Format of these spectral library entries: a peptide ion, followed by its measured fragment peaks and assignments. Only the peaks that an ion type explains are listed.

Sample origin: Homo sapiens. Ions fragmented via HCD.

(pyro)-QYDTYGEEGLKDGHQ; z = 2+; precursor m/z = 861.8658
mass=110.071, height=164 Imm-H
mass=136.076, height=220 Imm-Y
mass=147.076, height=175 y1
mass=189.087, height=145 internal-DT-CO
mass=195.088, height=119 internal-GH
mass=217.081, height=121 internal-DT
mass=247.107, height=189 a2
mass=275.102, height=236 b2
mass=284.134, height=120 y2
mass=341.156, height=220 y3
mass=390.129, height=252 b3
mass=456.182, height=263 y4
mass=463.179, height=138 a4
mass=473.166, height=731 b4-H2O
mass=491.176, height=949 b4
mass=535.247, height=191 y10++
mass=584.278, height=411 y5
mass=616.777, height=240 y11++
mass=636.229, height=324 b5-H2O
mass=654.238, height=117 b5
mass=667.306, height=216 y12++
mass=697.362, height=110 y6
mass=711.256, height=157 b6
mass=754.382, height=512 y7
mass=788.833, height=110 b14++
mass=789.333, height=149 b14++ iso1
mass=797.831, height=125 y14-NH3++
mass=852.861, height=176 prec-H2O++
mass=853.355, height=273 prec-NH3++
mass=865.418, height=144 y8-H2O
mass=883.424, height=391 y8
mass=1012.474, height=136 y9
mass=1051.483, height=154 y10-H2O
mass=1069.487, height=999 y10
mass=1232.556, height=186 y11
Match confidence: 0.99

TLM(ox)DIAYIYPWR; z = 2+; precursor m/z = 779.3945
mass=136.076, height=194 Imm-Y
mass=175.119, height=146 y1
mass=187.144, height=359 a2
mass=215.140, height=121 b2
mass=263.070, height=245 internal-M(ox)D
mass=376.154, height=302 internal-LM(ox)D
mass=441.224, height=104 y3-NH3
mass=447.192, height=47 internal-M(ox)DIA
mass=458.252, height=425 y3
mass=459.192, height=48 b4-H2O
mass=477.202, height=343 b4
mass=621.315, height=469 y4
mass=734.398, height=350 y5
mass=897.461, height=603 y6
mass=968.500, height=999 y7
mass=1081.590, height=212 y8
mass=1196.612, height=358 y9
mass=1279.654, height=127 y10-CH4SO
mass=1343.657, height=132 y10
Match confidence: 0.99

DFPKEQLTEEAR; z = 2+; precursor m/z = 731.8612
mass=120.081, height=23 Imm-F
mass=175.119, height=40 y1
mass=226.155, height=273 internal-PK
mass=235.107, height=165 a2
mass=246.155, height=103 y2
mass=263.101, height=38 b2
mass=355.197, height=39 internal-PKE
mass=375.198, height=69 y3
mass=502.265, height=22 internal-FPKE
mass=504.243, height=20 y4
mass=552.285, height=113 y9++
mass=591.801, height=25 y10-H2O++
mass=592.306, height=37 y10-NH3++
mass=596.337, height=28 internal-PKEQL
mass=600.813, height=999 y10++
mass=605.285, height=163 y5
mass=617.292, height=24 b5
mass=674.343, height=181 y11++
mass=718.374, height=122 y6
mass=722.852, height=28 prec-H2O++
mass=723.358, height=30 prec-NH3++
mass=846.430, height=235 y7
mass=957.462, height=37 y8-H2O
mass=975.475, height=387 y8
mass=1103.565, height=139 y9
mass=1200.626, height=151 y10
Match confidence: 0.99